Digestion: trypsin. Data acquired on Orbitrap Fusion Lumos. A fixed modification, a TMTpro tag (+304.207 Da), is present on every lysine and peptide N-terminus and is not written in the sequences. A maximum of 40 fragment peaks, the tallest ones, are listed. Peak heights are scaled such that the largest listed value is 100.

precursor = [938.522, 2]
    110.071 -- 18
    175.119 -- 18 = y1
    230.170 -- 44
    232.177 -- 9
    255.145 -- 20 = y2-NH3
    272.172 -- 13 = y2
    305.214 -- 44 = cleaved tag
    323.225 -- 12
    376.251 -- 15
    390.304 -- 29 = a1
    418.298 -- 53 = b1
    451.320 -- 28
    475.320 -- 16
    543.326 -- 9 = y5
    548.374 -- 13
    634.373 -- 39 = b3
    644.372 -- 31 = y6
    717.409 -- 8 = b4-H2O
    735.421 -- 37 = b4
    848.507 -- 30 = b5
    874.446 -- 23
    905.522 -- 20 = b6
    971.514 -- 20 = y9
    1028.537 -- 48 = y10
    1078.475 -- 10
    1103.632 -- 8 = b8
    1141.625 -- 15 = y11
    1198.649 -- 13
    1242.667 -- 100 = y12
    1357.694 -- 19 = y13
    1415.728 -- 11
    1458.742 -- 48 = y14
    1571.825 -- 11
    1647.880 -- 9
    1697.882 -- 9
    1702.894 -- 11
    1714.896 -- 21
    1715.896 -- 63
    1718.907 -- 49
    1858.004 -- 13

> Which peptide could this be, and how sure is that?
ITDTIGPTETSIAPR
Certainty: high, 99%
Next best: -

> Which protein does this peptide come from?
BMP-2-inducible protein kinase (Bmp2k, Q91Z96), residues 354 to 368.